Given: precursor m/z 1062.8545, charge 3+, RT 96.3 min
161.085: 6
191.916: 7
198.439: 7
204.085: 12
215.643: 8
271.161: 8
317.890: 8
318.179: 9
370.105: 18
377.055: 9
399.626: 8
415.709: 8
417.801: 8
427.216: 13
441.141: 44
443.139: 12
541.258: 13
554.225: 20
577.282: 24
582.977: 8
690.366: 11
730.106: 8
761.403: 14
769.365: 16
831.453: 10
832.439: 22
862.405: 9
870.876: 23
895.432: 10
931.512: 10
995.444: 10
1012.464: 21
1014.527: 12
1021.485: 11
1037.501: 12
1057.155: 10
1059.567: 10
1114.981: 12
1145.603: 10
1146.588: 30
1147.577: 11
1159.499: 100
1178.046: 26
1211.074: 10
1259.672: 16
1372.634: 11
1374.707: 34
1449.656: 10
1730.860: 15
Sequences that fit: {"RSYSSSSGSLM[+15.9949]PSLENLDLSQVAAISN[+0.9840]DLK": "fair"}
Identified fragments: 427.216 [int(PSLE)]; 541.258 [int(PSLEN)]; 577.282 [y5]; 690.366 [y6]; 761.403 [y7]; 832.439 [y8]; 931.512 [y9]; 995.444 [b10-NH3]; 1012.464 [b10]; 1014.527 [y19²⁺]; 1059.567 [y10]; 1146.588 [y11]; 1159.499 [b11]; 1178.046 [b22²⁺]; 1259.672 [y12]; 1374.707 [y13]; 1730.860 [y16]

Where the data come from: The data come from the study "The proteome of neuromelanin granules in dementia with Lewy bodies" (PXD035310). Sample source (organism): Homo sapiens. Protease: trypsin. The measurements used Orbitrap Fusion Lumos as the mass spectrometer and HCD for fragmentation.